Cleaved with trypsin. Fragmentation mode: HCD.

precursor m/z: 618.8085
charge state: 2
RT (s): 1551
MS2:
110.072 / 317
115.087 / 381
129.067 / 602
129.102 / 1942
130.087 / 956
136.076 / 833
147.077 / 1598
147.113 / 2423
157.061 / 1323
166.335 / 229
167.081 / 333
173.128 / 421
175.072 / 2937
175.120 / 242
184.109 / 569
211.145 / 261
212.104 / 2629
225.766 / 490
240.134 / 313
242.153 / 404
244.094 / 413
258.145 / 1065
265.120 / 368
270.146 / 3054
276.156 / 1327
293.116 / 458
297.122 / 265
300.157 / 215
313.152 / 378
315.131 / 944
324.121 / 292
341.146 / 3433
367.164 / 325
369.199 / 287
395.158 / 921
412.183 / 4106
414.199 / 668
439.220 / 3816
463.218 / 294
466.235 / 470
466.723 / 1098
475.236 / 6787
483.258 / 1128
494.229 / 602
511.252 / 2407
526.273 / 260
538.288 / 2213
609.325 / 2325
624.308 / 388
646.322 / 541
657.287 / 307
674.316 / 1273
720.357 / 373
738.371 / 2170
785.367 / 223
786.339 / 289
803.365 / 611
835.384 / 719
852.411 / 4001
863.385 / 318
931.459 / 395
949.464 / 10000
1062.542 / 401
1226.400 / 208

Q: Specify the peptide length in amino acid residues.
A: Peptide length = 11 residues.

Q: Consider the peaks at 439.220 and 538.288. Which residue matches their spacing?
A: The interval measures 99.068 and matches valine (V), residue mass 99.068.

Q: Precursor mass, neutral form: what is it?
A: A neutral mass of 1235.602 Da follows from (m/z − 1.00728) × 2.

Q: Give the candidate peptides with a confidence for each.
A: SSLPNEAVYEK (99%)

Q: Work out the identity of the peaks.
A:
* 129.102 = y1-H2O
* 130.087 = y1-NH3
* 136.076 = imm(Y)
* 147.077 = a2
* 147.113 = y1
* 157.061 = b2-H2O
* 175.072 = b2
* 184.109 = internal PN-CO
* 211.145 = internal LP
* 212.104 = internal PN
* 244.094 = internal NE
* 258.145 = y2-H2O
* 265.120 = internal YE-CO
* 270.146 = b3-H2O
* 276.156 = y2
* 293.116 = internal YE
* 297.122 = internal NEA-H2O
* 300.157 = internal EAV
* 315.131 = internal NEA
* 341.146 = internal PNE
* 412.183 = internal PNEA
* 414.199 = internal NEAV
* 439.220 = y3
* 463.218 = internal EAVY
* 466.235 = y8-H2O(2+)
* 466.723 = y8-NH3(2+)
* 475.236 = y8(2+)
* 511.252 = internal PNEAV
* 538.288 = y4
* 609.325 = y5
* 674.316 = internal PNEAVY
* 720.357 = y6-H2O
* 738.371 = y6
* 835.384 = y7-NH3
* 852.411 = y7
* 931.459 = y8-H2O
* 949.464 = y8
* 1062.542 = y9

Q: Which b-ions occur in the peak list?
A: b2.

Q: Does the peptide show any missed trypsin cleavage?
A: No, none.

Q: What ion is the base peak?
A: The peak at m/z 949.464 comes from y8, that is, the last 8 residues (PNEAVYEK), charge 1+.